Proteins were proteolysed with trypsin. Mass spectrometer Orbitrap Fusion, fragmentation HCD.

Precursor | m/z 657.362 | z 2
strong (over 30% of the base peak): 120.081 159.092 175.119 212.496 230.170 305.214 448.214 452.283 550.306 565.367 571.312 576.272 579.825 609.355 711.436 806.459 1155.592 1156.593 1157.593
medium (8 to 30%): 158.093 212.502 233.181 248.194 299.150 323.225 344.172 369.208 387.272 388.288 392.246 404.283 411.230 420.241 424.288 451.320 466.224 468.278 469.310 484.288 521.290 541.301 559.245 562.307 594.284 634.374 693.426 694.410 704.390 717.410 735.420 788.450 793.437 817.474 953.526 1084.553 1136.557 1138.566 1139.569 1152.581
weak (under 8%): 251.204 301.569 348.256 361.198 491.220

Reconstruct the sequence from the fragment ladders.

The neutral mass is 1312.709 Da for the 2+ precursor at m/z 657.362.

y series, C-terminal end first, starting from the mass of water plus a proton (19.018):
y1 175.119: +156.101 = R
y2 361.198: +186.079 = W
y? 793.437: +432.239 = a stretch of undetermined residues
Delta mass, final y ion to intact peptide (MH+): 520.28 = a gap that may be D + T, or E + S, after taking off the terminal +304.21 (this step gives no order)

Starting from a proton (1.007), the b series reads from the N-terminus:
b1 392.246: +391.239 = S with the terminal +304.21
b2 521.290: +129.044 = E
b3 634.374: +113.084 = L/I
b4 735.420: +101.046 = T
b5 806.459: +71.039 = A
b6 953.526: +147.067 = F
Final b -> MH+ less water: 342.18 = a gap that may be R + W (this step gives no order)

The matching peptide is [TMTpro]-SELTAFWR; 1312.710 Da is its calculated mass. Telling L from I takes more than these masses.

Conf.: 99%
Assignments: immonium F at 120.081, y1-17 at 158.093, immonium W at 159.092, y1 at 175.119, intact tag at 305.214, y2-17 at 344.172, y2 at 361.198, b1 at 392.246, b2 at 521.290, b3 at 634.374, b4-18 at 717.410, b4 at 735.420, b5-18 at 788.450, y6 at 793.437, b5 at 806.459, b6 at 953.526